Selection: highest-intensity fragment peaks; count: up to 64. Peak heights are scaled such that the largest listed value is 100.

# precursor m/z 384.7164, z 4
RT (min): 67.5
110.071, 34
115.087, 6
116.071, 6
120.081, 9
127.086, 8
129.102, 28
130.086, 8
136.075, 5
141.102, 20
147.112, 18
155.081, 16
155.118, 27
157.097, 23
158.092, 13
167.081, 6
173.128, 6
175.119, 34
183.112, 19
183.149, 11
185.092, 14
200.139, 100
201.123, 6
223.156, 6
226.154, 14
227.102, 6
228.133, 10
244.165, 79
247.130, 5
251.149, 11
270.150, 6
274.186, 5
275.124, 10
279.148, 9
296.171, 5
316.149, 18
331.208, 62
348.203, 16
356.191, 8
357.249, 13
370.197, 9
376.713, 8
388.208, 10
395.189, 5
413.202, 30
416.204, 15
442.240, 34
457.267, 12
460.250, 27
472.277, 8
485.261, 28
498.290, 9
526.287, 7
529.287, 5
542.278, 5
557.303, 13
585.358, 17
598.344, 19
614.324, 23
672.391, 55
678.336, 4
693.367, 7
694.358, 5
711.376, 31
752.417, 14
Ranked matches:
- NIPIHHIPGPEGVR, probability 99%
Mods: none
Monoisotopic mass: 1534.8368 Da
Share of listed intensity explained: 44%
Bonds covered: 8 of 13
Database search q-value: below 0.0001
Measured neutral mass: 1534.836 Da
Assigned peaks: 175.119 [y1], 274.186 [y2], 331.208 [y3], 460.250 [y4], 557.303 [y5], 614.324 [y6], 711.376 [y7], 356.191 [y7^2], 228.133 [b2], 158.092 [y1-NH3], 442.240 [y4-H2O], 270.150 [y5-H2O^2], 693.367 [y7-H2O], 200.139 [a2], 348.203 [PIH internal], 388.208 [IHH internal], 485.261 [PIHH internal], 598.344 [PIHHI internal], 110.071 [imm. H]

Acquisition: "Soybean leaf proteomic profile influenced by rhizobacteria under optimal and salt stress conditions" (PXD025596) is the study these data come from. The sample was prepared from Glycine max. Sample details: material: leaf; setting: growth chamber, vermiculite; time: 28 days after planting. Digestion enzyme: trypsin. Acquired on Q Exactive HF.